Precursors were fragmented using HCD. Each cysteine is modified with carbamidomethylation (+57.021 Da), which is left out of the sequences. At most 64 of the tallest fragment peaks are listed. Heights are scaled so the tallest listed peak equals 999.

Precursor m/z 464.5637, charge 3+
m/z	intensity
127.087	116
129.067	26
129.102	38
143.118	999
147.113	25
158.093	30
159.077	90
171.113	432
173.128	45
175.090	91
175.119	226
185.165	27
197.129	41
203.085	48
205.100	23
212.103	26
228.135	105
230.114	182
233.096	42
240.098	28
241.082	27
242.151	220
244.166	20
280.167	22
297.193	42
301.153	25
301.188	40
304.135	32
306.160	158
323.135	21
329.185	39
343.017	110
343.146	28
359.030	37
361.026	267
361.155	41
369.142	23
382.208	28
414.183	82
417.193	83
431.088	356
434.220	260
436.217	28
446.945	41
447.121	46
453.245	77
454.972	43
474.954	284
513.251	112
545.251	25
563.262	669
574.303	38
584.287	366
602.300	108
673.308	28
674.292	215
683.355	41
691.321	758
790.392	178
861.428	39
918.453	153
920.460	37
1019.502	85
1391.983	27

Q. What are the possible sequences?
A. GLAMTGAVQEQMR
Confidence in the match: firm
Also possible: -

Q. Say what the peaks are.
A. 143.118: a2, 691.321: y5, 563.262: y4, 171.113: b2, 584.287: b7-H2O, 434.220: y3, 175.119: y1, 242.151: b3, 674.292: y5-NH3, 230.114: internal TGA, 790.392: y6, 306.160: y2, 918.453: y8, 513.251: b6-H2O, 602.300: b7, 228.135: internal VQ, 175.090: internal AM-CO, 159.077: internal TG, 1019.502: y9, 417.193: y3-NH3, 203.085: internal AM, 233.096: internal MT, 683.355: b8-H2O, 361.155: internal AMTG, 329.185: internal TGAV, 861.428: y7, 574.303: a7, 304.135: internal AMT, 158.093: y1-NH3, 673.308: y5-H2O, 212.103: internal TGA-H2O, 129.067: internal GA, 545.251: y4-H2O, 205.100: internal MT-CO

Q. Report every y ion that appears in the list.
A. y1, y2, y3, y4, y5, y6, y7, y8 and y9.

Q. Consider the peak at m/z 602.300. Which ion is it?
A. The signal at m/z 602.300 is annotated b7: the first 7 residues (GLAMTGA), charge 1+.

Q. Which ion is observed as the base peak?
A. mz=143.118; ion=a2; description=the first 2 residues (GL), charge 1+, minus CO